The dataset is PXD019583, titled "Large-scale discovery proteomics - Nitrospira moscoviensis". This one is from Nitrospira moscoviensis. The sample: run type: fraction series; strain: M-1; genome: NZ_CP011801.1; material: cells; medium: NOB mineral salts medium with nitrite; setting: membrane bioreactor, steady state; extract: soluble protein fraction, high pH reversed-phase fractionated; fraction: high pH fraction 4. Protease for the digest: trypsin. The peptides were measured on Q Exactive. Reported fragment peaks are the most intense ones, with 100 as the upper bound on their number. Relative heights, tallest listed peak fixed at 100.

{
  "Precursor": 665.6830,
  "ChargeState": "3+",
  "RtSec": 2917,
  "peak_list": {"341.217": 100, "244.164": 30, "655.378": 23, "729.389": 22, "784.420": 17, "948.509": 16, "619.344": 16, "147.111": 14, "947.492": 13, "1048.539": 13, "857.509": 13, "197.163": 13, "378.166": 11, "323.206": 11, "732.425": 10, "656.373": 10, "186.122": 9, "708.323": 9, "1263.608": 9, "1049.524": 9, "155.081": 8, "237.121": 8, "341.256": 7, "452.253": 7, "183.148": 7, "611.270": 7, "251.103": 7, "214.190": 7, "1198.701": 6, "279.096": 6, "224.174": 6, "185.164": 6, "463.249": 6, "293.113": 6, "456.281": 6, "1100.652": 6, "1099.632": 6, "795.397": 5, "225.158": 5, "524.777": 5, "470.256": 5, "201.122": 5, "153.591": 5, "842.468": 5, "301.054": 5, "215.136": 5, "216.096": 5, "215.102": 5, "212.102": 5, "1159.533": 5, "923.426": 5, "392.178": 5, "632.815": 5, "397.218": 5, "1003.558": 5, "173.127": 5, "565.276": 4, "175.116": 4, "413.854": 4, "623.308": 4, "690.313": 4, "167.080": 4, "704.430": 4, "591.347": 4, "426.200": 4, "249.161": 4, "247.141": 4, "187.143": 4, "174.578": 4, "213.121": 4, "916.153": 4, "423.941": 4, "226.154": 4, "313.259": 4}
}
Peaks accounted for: y_3+ = 341.217; y_2+ = 244.164; y_6+ = 655.378; y_7+ = 784.420; b_5+ = 619.344; y_1+ = 147.111; y_8+ = 947.492; y_9+ = 1048.539; internal VDY = 378.166; y_3-H2O+ = 323.206; b_6+ = 732.425; internal GK = 186.122; y_11+ = 1263.608; b_3+ = 341.256; y_4-H2O+ = 452.253; internal DY-CO = 251.103; a_2+ = 214.190; internal DY = 279.096; b_2-H2O+ = 224.174; internal YE = 293.113; b_4+ = 456.281; b_2-NH3+ = 225.158; b_9++ = 524.777; y_4+ = 470.256; internal LS = 201.122; internal SQ = 216.096; internal VD = 215.102; internal DYL = 392.178; internal LS-CO = 173.127; y_11-H2O++ = 623.308; a_6+ = 704.430; a_5+ = 591.347; y_2-H2O+ = 226.154; a_3+ = 313.259
Putative peptide: KIVDYLSQTYEGKEPPK
Conf.: 99%
Modifications: none; Molecular formula: C91H143N21O29; Theoretical neutral mass: 1994.0361 Da; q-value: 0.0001; Protein match: Putative dihem cytochrome c (NITMOv2_3642, A0A0K2GGR8); Position in protein: 419-435; Observed mass: 1994.027 Da